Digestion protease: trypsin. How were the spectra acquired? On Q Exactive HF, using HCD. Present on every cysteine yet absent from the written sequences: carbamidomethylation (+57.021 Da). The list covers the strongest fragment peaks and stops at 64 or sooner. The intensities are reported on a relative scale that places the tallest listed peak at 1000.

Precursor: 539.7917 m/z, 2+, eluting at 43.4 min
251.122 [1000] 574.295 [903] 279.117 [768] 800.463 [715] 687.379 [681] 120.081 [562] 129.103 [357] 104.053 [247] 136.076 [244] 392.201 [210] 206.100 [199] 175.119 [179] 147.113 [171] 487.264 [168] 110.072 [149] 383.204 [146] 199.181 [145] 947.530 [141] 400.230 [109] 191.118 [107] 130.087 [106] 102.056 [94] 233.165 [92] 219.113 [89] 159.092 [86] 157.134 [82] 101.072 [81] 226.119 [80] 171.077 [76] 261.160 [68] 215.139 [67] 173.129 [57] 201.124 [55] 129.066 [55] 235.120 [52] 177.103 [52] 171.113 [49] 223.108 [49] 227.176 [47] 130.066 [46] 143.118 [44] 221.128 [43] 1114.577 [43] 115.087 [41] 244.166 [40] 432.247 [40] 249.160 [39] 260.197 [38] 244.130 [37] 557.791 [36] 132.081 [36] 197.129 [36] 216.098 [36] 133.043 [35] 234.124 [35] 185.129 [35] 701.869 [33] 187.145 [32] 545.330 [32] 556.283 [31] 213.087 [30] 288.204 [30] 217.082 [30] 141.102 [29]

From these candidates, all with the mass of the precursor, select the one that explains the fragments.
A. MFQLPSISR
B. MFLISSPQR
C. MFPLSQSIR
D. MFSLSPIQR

B = MFLISSPQR.

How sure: 99%
Peak assignments: 251.122: a(2) | 574.295: y(5) | 279.117: b(2) | 800.463: y(7) | 687.379: y(6) | 120.081: F immonium | 104.053: M immonium | 392.201: b(3) | 175.119: y(1) | 487.264: y(4) | 383.204: y(3)-NH3 | 199.181: int. LI-CO | 947.530: y(8) | 400.230: y(3) | 233.165: int. FL-CO | 101.072: Q immonium | 226.119: int. PQ | 261.160: int. FL | 173.129: int. IS-CO | 201.124: int. IS | 227.176: int. LI | 556.283: y(5)-H2O